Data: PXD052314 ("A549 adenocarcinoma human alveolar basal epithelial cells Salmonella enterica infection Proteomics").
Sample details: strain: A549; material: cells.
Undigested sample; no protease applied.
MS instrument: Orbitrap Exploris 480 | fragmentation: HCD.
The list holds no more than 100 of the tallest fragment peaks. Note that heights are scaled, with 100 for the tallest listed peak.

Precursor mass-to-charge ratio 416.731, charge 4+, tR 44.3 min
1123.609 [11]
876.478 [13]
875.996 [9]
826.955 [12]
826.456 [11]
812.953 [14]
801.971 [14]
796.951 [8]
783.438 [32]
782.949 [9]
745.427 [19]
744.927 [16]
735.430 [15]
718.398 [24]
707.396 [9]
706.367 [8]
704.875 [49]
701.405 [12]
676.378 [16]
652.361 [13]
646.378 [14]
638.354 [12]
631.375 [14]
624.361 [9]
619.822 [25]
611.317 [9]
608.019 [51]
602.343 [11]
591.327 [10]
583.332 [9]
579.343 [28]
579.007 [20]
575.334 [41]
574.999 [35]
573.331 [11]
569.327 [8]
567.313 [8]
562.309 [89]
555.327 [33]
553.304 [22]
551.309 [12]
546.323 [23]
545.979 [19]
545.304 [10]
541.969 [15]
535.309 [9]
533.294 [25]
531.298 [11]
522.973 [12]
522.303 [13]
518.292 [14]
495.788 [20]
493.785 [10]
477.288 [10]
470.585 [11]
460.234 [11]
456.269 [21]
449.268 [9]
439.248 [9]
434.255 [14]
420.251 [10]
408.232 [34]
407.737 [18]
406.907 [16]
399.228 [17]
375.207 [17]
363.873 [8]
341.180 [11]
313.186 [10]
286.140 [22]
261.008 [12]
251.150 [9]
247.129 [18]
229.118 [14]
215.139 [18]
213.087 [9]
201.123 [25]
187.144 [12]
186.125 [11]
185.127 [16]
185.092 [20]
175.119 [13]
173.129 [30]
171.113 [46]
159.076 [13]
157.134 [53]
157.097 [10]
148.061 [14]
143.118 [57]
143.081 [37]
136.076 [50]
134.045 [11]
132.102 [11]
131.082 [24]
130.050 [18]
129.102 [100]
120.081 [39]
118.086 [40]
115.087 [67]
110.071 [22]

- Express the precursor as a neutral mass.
  Result 1662.895 Da; calc: (m/z − 1.00728) × 4.

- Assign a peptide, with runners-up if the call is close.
  * AALGLDPDKHLGKTLD, probability 99%

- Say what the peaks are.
  110.07 Imm-H, 115.09 a2, 134.05 y1, 143.08 b2, 229.12 y2-H2O, 247.13 y2, 286.14 internal GLD, 313.19 b4, 341.18 internal PDK, 375.21 y10+++, 456.27 y8++, 533.29 y5, 553.30 y10-H2O++, 562.31 y10++, 591.33 internal PDKHL, 619.82 y11++, 638.35 b7, 646.38 y6, 704.88 y13++, 783.44 y7, 1123.61 y10

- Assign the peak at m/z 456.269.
  m/z: 456.269 | Ion: y8++ | Description: the last 8 residues (KHLGKTLD), charge 2+

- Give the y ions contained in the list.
  y1, y2, y5, y6, y7, y8, y10, y11 and y13.

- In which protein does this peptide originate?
  Diphthine--ammonia ligase (DPH6, Q7L8W6, Homo sapiens), residues 166 to 181.

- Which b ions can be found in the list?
  b2, b4 and b7.